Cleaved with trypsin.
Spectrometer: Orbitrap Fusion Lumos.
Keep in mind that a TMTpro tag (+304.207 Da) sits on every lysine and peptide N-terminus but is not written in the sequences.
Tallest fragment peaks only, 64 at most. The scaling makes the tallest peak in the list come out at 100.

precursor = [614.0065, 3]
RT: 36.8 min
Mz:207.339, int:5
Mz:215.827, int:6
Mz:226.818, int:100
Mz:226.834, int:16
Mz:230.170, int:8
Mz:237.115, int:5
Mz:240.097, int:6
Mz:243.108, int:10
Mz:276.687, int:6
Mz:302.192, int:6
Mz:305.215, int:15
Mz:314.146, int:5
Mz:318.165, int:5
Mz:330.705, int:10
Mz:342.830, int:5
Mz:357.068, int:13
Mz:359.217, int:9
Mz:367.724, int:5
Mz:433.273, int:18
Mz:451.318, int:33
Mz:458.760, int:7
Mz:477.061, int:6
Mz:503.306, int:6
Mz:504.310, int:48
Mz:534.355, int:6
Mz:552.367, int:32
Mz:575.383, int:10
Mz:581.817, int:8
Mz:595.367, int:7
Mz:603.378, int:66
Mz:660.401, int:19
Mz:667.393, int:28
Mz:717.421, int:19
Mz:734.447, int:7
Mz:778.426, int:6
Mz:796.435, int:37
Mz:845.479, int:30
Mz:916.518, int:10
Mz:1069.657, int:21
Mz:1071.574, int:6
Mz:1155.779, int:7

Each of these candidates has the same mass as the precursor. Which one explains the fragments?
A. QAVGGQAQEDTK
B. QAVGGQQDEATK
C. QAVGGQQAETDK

Candidate A.

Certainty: secure
Interpreted peaks:
b3	603.378
b2	504.310
y4	796.435
y1	451.318
y2	552.367
b6	845.479
y3	667.393
b4	660.401
b5	717.421
b1	433.273
cleaved tag	305.215
b7	916.518
a3	575.383
internal GGQ	243.108
y4-18	778.426
y2-18	534.355
y2^2	276.687
internal GGQA	314.146